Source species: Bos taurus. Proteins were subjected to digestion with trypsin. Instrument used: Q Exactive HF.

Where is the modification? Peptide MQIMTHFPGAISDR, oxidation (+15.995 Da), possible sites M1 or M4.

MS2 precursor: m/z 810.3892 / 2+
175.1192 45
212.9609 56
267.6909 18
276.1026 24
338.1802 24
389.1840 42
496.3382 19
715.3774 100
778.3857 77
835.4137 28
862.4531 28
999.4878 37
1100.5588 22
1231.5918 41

Placement on M1 fits b2 at 276.1026, b3 at 389.1840 and y11 at 1231.5918; placement on M4 does not. The peptide is M[Oxidation]QIMTHFPGAISDR, with the modification on M1.

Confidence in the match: 0.99
Explained peaks:
y7: 715.3774
prec-CH4SO^2: 778.3857
y1: 175.1192
b3: 389.1840
y11: 1231.5918
y9: 999.4878
y8: 862.4531
b2: 276.1026
y10: 1100.5588